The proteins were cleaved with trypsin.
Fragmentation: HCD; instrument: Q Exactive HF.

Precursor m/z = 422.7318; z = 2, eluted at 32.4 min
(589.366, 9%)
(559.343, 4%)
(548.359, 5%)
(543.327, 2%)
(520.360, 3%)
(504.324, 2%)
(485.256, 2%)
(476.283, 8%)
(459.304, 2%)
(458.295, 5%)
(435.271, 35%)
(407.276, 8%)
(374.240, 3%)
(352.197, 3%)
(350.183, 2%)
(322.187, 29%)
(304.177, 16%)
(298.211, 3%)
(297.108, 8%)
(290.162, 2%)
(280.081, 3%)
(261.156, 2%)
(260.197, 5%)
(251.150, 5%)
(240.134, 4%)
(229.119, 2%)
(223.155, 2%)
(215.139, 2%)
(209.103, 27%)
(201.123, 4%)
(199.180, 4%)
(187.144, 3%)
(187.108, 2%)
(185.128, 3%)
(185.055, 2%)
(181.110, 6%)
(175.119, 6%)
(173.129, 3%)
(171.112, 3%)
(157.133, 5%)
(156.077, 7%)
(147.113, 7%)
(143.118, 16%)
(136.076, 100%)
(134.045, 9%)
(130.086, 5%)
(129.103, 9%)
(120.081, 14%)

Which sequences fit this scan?
HALIIYD (90%)

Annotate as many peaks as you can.
y1+ (134.045); immonium Y (136.076); int. AL-CO (157.133); a2+ (181.110); int. AL (185.128); b2+ (209.103); y2+ (297.108); int. ALI (298.211); b3-H2O+ (304.177); b3+ (322.187); a4+ (407.276); b4+ (435.271); a5+ (520.360); b5+ (548.359)